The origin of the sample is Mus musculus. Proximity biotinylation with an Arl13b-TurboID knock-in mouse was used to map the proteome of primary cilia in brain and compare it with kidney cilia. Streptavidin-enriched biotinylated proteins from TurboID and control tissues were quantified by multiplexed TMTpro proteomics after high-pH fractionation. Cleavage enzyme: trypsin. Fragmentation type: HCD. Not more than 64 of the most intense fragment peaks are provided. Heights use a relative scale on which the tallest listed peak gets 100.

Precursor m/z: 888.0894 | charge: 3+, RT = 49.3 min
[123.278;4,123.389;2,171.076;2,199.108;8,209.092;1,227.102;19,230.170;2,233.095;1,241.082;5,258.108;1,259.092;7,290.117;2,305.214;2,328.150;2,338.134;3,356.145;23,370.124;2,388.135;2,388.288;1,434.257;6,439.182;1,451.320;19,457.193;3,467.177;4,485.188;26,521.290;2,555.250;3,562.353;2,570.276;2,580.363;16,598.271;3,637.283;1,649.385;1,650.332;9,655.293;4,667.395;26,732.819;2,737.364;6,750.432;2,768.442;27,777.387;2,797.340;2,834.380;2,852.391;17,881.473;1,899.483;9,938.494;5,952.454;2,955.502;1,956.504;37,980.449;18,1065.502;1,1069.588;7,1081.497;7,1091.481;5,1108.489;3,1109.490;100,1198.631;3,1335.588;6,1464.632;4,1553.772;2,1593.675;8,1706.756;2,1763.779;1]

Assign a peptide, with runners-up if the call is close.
{"(tmtpro)-ESESDQEPEEEIGMTSEK(tmtpro)": "confident"}

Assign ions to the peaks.
| m/z | ion |
|---|---|
| 199.108 | int. EP-CO |
| 209.092 | int. EP-H2O |
| 227.102 | int. EP |
| 233.095 | int. MT |
| 241.082 | int. EE-H2O |
| 258.108 | int. QE |
| 259.092 | int. EE |
| 290.117 | int. GMT |
| 305.214 | cleaved tag |
| 338.134 | int. EPE-H2O |
| 356.145 | int. EPE |
| 370.124 | int. EEE-H2O |
| 388.135 | int. EEE |
| 434.257 | b1 |
| 451.320 | y1 |
| 485.188 | int. EPEE |
| 521.290 | b2 |
| 562.353 | y2-H2O |
| 580.363 | y2 |
| 598.271 | int. PEEEI |
| 649.385 | y3-H2O |
| 650.332 | b3 |
| 655.293 | int. PEEEIG |
| 667.395 | y3 |
| 737.364 | b4 |
| 750.432 | y4-H2O |
| 768.442 | y4 |
| 777.387 | y11++ |
| 834.380 | b5-H2O |
| 852.391 | b5 |
| 881.473 | y5-H2O |
| 899.483 | y5 |
| 938.494 | y6-H2O |
| 952.454 | a6 |
| 956.504 | y6 |
| 980.449 | b6 |
| 1069.588 | y7 |
| 1081.497 | a7 |
| 1091.481 | b7-H2O |
| 1109.490 | b7 |
| 1198.631 | y8 |
| 1335.588 | b9 |
| 1464.632 | b10 |
| 1553.772 | y11 |
| 1593.675 | b11 |
| 1706.756 | b12 |
| 1763.779 | b13 |

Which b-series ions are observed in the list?
b1, b2, b3, b4, b5, b6, b7, b9, b10, b11, b12 and b13.